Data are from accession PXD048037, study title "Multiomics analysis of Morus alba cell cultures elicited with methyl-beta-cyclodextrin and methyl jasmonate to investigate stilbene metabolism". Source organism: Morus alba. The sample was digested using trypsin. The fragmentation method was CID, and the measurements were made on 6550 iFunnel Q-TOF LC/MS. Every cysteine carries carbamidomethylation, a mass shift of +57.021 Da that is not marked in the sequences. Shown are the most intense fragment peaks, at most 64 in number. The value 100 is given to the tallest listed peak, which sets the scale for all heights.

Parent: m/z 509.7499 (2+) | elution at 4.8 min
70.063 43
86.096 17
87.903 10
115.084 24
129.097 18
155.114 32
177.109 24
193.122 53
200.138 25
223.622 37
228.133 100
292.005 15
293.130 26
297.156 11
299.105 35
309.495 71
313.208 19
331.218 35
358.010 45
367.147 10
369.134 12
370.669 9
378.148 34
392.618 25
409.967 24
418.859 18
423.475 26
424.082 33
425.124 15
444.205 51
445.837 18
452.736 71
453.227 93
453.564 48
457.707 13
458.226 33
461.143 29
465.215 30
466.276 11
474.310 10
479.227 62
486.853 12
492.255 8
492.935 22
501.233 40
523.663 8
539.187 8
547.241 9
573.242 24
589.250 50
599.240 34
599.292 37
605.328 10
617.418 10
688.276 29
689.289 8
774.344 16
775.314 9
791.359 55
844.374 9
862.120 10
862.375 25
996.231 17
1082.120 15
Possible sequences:
#1 NLSEEDRR	95%
Elemental formula: C39H67N15O17; Theoretical neutral mass: 1017.4839 Da; Intensity explained: 23%; Bonds covered: 5 of 7; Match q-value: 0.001; Protein match: Hsp70-binding protein 1 (L484_009458, W9RWP5); Protein positions: 27-34; Measured neutral mass: 1017.485 Da; Stretches of unproven order: N1-L2, S3-E4
Peak identities: 331.218: y2 | 791.359: y6 | 228.133: b2 | 444.205: b4 | 573.242: b5 | 688.276: b6 | 844.374: b7 | 313.208: y2-H2O | 297.156: b3-H2O | 200.138: a2 | 501.233: precursor-NH3++ | 86.096: immonium L/I